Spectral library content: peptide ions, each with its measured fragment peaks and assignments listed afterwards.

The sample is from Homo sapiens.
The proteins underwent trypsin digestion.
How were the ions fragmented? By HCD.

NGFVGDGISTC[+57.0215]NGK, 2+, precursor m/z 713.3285
120.082 74 (immonium F);
127.051 4;
129.103 5 (y1-18);
144.078 7 (a2);
159.093 35;
170.061 4;
172.073 31 (b2);
175.120 8;
187.089 2;
187.108 4 (y2-17);
204.115 2;
204.136 4 (y2);
205.098 2 (int. GF);
219.150 8;
260.104 8;
274.120 7;
291.147 7 (a3);
298.120 4;
301.131 6 (b3-18);
302.115 16 (b3-17);
315.146 4;
318.179 8 (y3);
319.142 100 (b3);
359.138 2;
401.183 5 (b4-17);
418.212 7 (b4);
461.186 4 (y4-17);
478.209 10 (y4);
479.219 2;
503.246 2;
503.736 2;
504.237 4;
537.316 8;
579.260 11 (y5);
588.265 4;
596.773 5;
605.291 12;
649.265 5 (y6-17);
653.344 2;
662.794 5;
663.304 5;
666.291 34 (y6);
703.830 2;
704.325 5 (p-18(2+));
749.362 2;
766.388 9;
779.379 4 (y7);
819.366 2 (y8-17);
836.399 23 (y8);
895.429 18;
951.429 11 (y9);
990.432 6 (y10-18);
991.431 6 (y10-17);
992.418 2;
1006.475 7;
1007.461 4;
1008.449 73 (y10);
1023.489 12;
1025.479 4;
1089.498 2 (y11-18);
1090.488 4 (y11-17);
1107.519 36 (y11);
1209.561 4;
1210.591 3
Probability: 99%

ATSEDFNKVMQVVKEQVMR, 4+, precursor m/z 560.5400
100.076 38;
101.072 11 (immonium Q);
102.056 17 (immonium E);
104.053 16 (immonium M);
110.061 14;
110.072 18;
116.071 7;
120.081 84 (immonium F);
126.056 7;
127.087 15;
129.066 6;
129.103 100;
130.087 21;
133.043 7;
136.076 52;
145.097 39 (a2);
147.113 19;
154.050 7;
155.082 13 (b2-18);
159.092 12;
161.092 8;
171.077 13;
173.093 21 (b2);
175.120 29 (y1);
178.054 11;
185.166 9;
186.124 7;
189.087 28;
197.129 11;
199.072 8;
201.124 12;
215.140 10;
217.082 18;
219.149 7;
226.119 17;
235.108 13;
243.144 6;
249.161 10;
260.106 12;
262.119 7;
294.181 6;
304.148 34;
306.161 7 (y2);
317.259 13;
332.108 13 (int. SED);
350.280 12;
359.175 9 (int. VMQ);
361.189 8;
387.203 6 (y6-17(2+));
395.716 10 (y6(2+));
528.747 10;
533.288 21 (y4);
539.830 7;
624.335 9 (y10(2+));
641.411 11;
662.329 40 (y5);
674.381 7;
744.430 6;
790.424 47 (y6);
820.386 7;
889.494 33 (y7);
988.561 16 (y8);
1116.625 7 (y9);
1247.667 12 (y10)
Probability: 90%

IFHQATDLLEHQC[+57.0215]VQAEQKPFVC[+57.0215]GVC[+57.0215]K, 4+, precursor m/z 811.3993
101.072 11 (immonium Q);
102.056 7 (immonium E);
110.072 47 (immonium H);
120.082 12 (immonium F);
129.103 71 (y1-18);
136.077 11;
147.114 7 (y1);
207.114 17;
233.166 15 (a2);
239.152 10;
240.135 17;
266.127 17 (int. HQ);
307.146 22 (y2);
398.221 41 (b3);
463.237 7 (y4);
483.734 22 (y8(2+));
526.282 15 (b4);
582.238 7;
597.318 10 (b5);
623.267 14 (y5);
692.663 9;
697.361 7;
722.337 12 (y6);
746.362 31 (y25(4+));
746.611 55 (y25(4+) 13C);
746.861 52 (y25(4+) 13C2);
747.602 7;
748.375 8;
783.380 13;
783.626 14;
797.381 8 (b13(2+));
807.155 9;
807.396 14;
807.639 12;
807.885 11;
816.385 7;
826.403 12;
846.921 9 (b14(2+));
847.420 11 (b14(2+) 13C);
869.408 9 (y7);
881.420 12;
883.095 11;
905.435 9 (y15(2+));
906.439 19 (y23(3+));
908.458 8;
910.946 12 (b15(2+));
911.445 18 (b15(2+) 13C);
926.480 8 (b8);
939.487 9;
943.456 14;
946.465 15 (b16(2+));
949.136 12 (y24(3+));
949.460 23;
966.460 100 (y8);
994.818 11 (y25(3+));
1010.516 8;
1010.992 8 (b17(2+));
1011.496 20;
1012.479 7;
1037.991 9 (y17(2+));
1062.056 9;
1075.019 10 (b18(2+));
1094.549 8 (y9);
1173.592 7
Probability: 99%

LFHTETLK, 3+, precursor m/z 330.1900
69.071 2;
70.066 7;
72.082 25;
74.061 8 (y1(2+));
75.077 3;
84.046 4 (immonium E-18);
84.082 12 (immonium K-17);
86.097 100 (immonium L/I);
91.055 32;
98.985 25;
102.056 1 (immonium E);
104.054 3;
110.072 14 (immonium H);
114.092 11;
120.082 22 (immonium F);
120.096 4;
129.103 14 (y1-18);
130.087 11 (y1-17);
136.077 4;
137.117 1;
145.077 4;
147.114 16 (y1);
149.024 15;
166.062 4;
173.129 9;
174.993 5;
176.990 7;
183.114 1;
185.129 3;
187.145 3 (int. TL-28);
192.129 3;
197.130 1 (int. TL-18);
199.088 2;
201.124 2;
204.046 9;
205.086 1;
215.142 1 (int. TL);
220.005 2;
223.065 5;
234.019 1;
244.166 4;
257.141 4 (int. FH-28);
257.250 2;
260.198 6 (y2);
268.110 3;
285.136 15 (int. FH);
301.199 1;
302.046 2;
314.136 1 (int. TET-18);
319.114 1;
332.146 1 (int. TET);
355.697 8 (y6-18(2+));
364.702 13 (y6(2+));
429.234 4 (y7-18(2+));
438.237 2 (y7(2+));
438.738 4;
458.298 2;
490.286 1 (y4);
546.314 1;
591.340 8 (y5);
598.264 1;
675.048 2;
796.920 4;
797.059 1
Probability: 99%

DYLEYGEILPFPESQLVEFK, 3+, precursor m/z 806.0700
171.114 3;
199.109 7 (int. PE-28);
216.099 4 (int. SQ);
217.119 3;
217.135 37 (int. PF-28);
227.103 7 (int. PE);
243.135 16 (int. LE);
245.129 10 (int. PF);
251.103 59 (a2);
270.179 4;
278.657 5;
279.098 29 (b2);
294.182 8 (y2);
300.157 8 (int. GEI);
344.766 9;
350.134 7 (int. EYG);
392.183 25 (b3);
406.198 5 (y3-17);
423.226 5 (y3);
424.178 4;
521.227 10 (b4);
522.292 6 (y4);
527.283 5;
531.289 5;
538.788 30 (y9(2+));
555.281 7 (int. PESQL);
592.269 7;
654.355 5;
658.412 5;
660.853 5 (y11(2+));
783.389 6;
850.472 21 (y7);
870.352 21 (b7);
916.439 6;
919.486 38;
930.444 7;
979.500 6 (y8);
984.441 9;
1076.563 100 (y9);
1320.701 51 (y11);
1321.675 32
Probability: 99%

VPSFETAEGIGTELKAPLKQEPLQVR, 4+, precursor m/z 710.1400
197.128 13 (b2);
207.112 26 (int. SF-28);
213.087 5;
226.118 15;
235.107 11 (int. SF);
242.186 5 (int. LK);
249.122 6 (int. FE-28);
258.109 5 (int. QE);
270.107 5;
277.117 5 (int. FE);
306.694 12 (y5(2+));
314.149 11;
315.203 5;
325.185 5;
426.238 12 (y7-18(2+));
461.202 15 (int. PSFE);
499.293 5 (y8(2+));
515.331 5 (y4);
544.241 6;
544.320 5;
562.251 6 (int. PSFET);
600.337 14;
604.358 13 (y10(2+));
612.381 100 (y5);
615.277 6;
633.289 5 (int. PSFETA);
639.877 11 (y11(2+));
643.309 5 (b6-18);
661.677 5;
685.376 10 (y25(4+));
685.621 12 (y25(4+) 13C);
703.925 16 (y12(2+));
741.428 37 (y6);
760.453 18;
760.964 5;
819.349 13;
824.990 14 (y14(2+));
852.463 18 (y7-17);
869.481 43 (y7);
878.498 5;
881.474 15;
895.012 5 (y16-18(2+));
904.028 39 (y16(2+));
905.389 6;
918.420 13 (b9);
932.424 5;
944.451 5;
989.075 24 (y18(2+));
989.591 24;
993.528 6;
997.572 10 (y8);
1018.458 9;
1053.585 18 (y19(2+));
1054.108 18;
1089.121 12 (y20(2+));
1139.639 5 (y21(2+));
1140.154 5;
1204.649 6;
1207.707 33 (y10);
1208.729 28;
1209.704 14;
1278.741 13 (y11);
1303.618 5;
2138.939 4
Probability: 99%